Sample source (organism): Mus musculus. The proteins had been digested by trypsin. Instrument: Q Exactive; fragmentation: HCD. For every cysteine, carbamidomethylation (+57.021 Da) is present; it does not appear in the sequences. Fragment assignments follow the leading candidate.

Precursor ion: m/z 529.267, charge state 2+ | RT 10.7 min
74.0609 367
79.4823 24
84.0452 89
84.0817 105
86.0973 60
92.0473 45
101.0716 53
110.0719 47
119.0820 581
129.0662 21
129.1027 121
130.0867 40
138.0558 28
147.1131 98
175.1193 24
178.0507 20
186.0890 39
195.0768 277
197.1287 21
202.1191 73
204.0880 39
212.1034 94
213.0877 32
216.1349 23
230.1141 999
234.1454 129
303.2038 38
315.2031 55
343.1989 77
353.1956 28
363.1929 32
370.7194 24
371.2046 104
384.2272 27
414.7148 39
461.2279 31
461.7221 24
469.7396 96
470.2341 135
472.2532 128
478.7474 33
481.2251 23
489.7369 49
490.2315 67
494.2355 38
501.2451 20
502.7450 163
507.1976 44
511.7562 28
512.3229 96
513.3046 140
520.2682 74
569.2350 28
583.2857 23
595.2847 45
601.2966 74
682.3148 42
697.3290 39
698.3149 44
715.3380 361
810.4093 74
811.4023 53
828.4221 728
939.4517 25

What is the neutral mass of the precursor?
1056.519 Da = 2 × (m/z − 1.00728).

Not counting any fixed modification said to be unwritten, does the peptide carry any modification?
None to report.

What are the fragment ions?
m/z 147.1131: y1
m/z 234.1454: y2
m/z 371.2046: y3
m/z 472.2532: y4
m/z 601.2966: y5
m/z 715.3380: y6
m/z 828.4221: y7
m/z 414.7148: y7 2+
m/z 478.7474: y8 2+
m/z 230.1141: b2
m/z 343.1989: b3
m/z 129.1027: y1-H2O
m/z 130.0867: y1-NH3
m/z 216.1349: y2-H2O
m/z 353.1956: y3-H2O
m/z 583.2857: y5-H2O
m/z 697.3290: y6-H2O
m/z 698.3149: y6-NH3
m/z 810.4093: y7-H2O
m/z 811.4023: y7-NH3
m/z 939.4517: y8-NH3
m/z 469.7396: y8-H2O 2+
m/z 470.2341: y8-NH3 2+
m/z 212.1034: b2-H2O
m/z 213.0877: b2-NH3
m/z 74.0609: a1
m/z 202.1191: a2
m/z 315.2031: a3
m/z 520.2682: p-H2O 2+
m/z 84.0452: immonium E-H2O
m/z 84.0817: immonium K-NH3
m/z 86.0973: immonium L/I
m/z 101.0716: immonium Q
m/z 110.0719: immonium H

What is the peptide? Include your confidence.
TQLNETHSK (firm, 99%)

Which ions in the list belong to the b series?
b2 and b3.

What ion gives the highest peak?
Ion: b2. m/z: 230.1141. Corresponds to the first 2 residues (TQ), charge 1+.

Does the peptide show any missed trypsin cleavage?
Missed cleavages: none.

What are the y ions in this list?
y1, y2, y3, y4, y5, y6, y7 and y8.